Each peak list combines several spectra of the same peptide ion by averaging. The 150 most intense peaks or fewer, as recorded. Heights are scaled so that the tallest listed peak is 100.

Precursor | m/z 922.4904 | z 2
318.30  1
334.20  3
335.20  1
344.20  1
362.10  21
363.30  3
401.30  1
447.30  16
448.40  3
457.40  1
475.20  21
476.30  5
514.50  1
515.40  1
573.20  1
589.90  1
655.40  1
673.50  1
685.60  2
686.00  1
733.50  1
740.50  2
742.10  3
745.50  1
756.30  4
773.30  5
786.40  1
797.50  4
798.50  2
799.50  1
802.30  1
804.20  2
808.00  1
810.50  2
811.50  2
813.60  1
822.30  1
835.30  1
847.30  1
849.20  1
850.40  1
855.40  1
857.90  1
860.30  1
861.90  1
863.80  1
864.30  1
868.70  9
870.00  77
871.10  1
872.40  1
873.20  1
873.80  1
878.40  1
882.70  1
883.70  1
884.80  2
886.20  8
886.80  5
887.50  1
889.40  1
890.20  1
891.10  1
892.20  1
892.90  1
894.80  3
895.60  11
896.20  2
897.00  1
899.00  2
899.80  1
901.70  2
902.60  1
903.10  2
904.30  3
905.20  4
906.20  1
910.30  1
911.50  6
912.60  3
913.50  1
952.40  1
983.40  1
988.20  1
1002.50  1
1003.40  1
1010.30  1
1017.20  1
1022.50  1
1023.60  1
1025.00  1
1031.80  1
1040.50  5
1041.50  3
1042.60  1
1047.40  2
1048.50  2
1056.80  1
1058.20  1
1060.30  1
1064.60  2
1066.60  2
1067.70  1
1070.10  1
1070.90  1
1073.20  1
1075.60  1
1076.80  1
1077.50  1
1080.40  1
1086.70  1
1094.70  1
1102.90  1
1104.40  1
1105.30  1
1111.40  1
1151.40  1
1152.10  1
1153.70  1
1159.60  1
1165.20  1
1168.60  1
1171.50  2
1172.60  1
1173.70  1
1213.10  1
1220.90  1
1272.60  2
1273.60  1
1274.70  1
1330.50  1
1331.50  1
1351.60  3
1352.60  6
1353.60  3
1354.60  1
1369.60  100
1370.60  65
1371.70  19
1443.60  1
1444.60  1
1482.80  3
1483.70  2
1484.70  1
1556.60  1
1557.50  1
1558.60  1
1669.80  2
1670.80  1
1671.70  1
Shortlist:
* Q(pyro)LHIPTMENGPELILR (0.99)
Calculated mass: 1842.9662 Da | Bond coverage: 8 of 15 | Stretches of unproven order: Q1-L2, P5-T6, G10-L15
Explained peaks:
797.50 y7
911.50 y8
1040.50 y9
1171.50 y10
1369.60 y12
1482.80 y13
742.10 y13^2
810.50 y14^2
362.10 b3
475.20 b4
1669.80 b15
1351.60 y12-18
1352.60 y12-17
334.20 a3
447.30 a4 or y8-18^2
363.30 b3+i
476.30 b4+i
798.50 y7+i
912.60 y8+i
1041.50 y9+i
1172.60 y10+i
1353.60 y12-17+i
1370.60 y12+i
1483.70 y13+i
1670.80 b15+i

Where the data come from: Source species: Rattus norvegicus. Method used for fragmentation: CID. Fragment tolerance: 0.5 m/z.